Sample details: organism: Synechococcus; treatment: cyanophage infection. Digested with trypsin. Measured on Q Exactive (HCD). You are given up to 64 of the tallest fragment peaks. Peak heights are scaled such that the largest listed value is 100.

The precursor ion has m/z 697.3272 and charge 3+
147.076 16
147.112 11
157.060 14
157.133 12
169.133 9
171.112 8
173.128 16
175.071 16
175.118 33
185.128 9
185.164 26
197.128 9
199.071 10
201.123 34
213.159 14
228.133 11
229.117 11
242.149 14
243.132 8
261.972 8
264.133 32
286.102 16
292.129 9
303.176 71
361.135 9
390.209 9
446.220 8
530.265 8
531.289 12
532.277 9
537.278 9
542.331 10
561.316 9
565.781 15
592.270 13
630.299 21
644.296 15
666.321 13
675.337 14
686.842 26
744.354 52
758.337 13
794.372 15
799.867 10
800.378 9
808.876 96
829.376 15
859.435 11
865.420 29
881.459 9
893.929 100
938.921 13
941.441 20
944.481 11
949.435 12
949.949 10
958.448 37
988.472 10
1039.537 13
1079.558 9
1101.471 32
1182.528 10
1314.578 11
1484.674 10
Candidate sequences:
1) SSEGLEDLEAAGREDLDQR, confident, 99%
Modified residues: none | Formula: C83H136N26O37 | Calculated mass: 2088.9560 Da | Matched intensity: 54% | Cleavages seen: 13 of 18 | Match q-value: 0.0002 | Order not fixed by the main ion series: G12-D15, L16-D17
Ion assignments:
147.076,a2
157.060,b2-H2O
171.112,internal GL
175.071,b2
175.118,y1
201.123,internal DL-CO
229.117,internal DL
243.132,internal LE
286.102,b3-H2O
303.176,y2
361.135,b4
530.265,y9++
531.289,y4
565.781,y10++
630.299,y11++
686.842,y12++
744.354,y13++
758.337,y6-NH3
799.867,y14-H2O++
808.876,y14++
865.420,y15++
893.929,y16++
949.949,y17-NH3++
988.472,y8